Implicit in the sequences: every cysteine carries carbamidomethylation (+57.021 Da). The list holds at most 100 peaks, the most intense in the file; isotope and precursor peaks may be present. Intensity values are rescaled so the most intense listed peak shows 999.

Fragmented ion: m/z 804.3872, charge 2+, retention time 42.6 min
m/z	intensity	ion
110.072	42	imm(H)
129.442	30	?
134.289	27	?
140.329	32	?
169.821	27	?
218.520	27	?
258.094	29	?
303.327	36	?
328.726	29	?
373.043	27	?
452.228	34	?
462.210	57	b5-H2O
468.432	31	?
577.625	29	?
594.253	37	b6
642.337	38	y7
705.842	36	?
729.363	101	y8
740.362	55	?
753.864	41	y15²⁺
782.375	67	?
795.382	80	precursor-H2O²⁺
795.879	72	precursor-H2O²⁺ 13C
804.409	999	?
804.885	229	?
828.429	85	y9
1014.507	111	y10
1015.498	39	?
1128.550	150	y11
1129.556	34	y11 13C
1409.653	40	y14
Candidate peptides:
1. TPSGHNWVSGQGAGPR [fairly high]
PTMs: none | Formula: C68H102N24O22 | Error: -0.1 ppm | Share of listed intensity explained: 33% | Cleavages seen: 7 of 15 | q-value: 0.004 | Termini: one end was not made by the enzyme

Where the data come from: The peptides result from digestion with trypsin. Dissociation method: HCD.